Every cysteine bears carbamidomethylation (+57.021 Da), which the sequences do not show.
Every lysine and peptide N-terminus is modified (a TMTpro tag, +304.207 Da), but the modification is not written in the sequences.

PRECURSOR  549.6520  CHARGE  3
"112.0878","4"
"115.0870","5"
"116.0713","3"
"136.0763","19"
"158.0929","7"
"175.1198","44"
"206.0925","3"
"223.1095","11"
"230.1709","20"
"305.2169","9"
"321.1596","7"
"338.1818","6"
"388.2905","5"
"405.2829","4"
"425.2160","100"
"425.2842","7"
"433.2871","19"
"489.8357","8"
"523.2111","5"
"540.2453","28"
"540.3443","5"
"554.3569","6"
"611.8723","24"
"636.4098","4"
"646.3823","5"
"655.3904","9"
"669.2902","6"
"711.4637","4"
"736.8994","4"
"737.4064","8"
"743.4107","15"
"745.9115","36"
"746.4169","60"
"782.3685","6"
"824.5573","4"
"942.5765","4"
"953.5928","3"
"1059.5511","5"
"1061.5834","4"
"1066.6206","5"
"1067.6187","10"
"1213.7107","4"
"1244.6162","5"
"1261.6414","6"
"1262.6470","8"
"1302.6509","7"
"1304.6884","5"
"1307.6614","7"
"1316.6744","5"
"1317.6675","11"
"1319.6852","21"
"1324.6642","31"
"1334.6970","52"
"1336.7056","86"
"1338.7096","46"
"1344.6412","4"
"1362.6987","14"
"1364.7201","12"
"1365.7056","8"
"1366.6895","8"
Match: QKLEDSYR
Match confidence: 99%
Mods: only the fixed ones
Molecular formula: C60[13C]14H121N15[15N]4O22
Monoisotopic mass: 1645.9285 Da
Matched intensity: 36%
From protein: Spectrin alpha chain, non-erythrocytic 1 (Sptan1, P16546)
Protein positions: 38-45
Protein's organism: Mus musculus
Observed mass: 1645.934 Da
Labelled peaks: {"immonium R-17": 112.0878, "immonium Y": 136.0763, "y1-17": 158.0929, "y1": 175.1198, "whole tag": 305.2169, "y2-17": 321.1596, "y2": 338.1818, "a1": 405.2829, "y3": 425.2160, "b2^2": 433.2871, "b3^2": 489.8357, "y4-17": 523.2111, "y4": 540.2453, "b4^2": 554.3569, "b5^2": 611.8723, "b6-18^2": 646.3823, "b6^2": 655.3904, "y5": 669.2902, "y6": 782.3685}

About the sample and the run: organism=Mus musculus. Protease for the digest: trypsin. Source instrument: Orbitrap Fusion Lumos.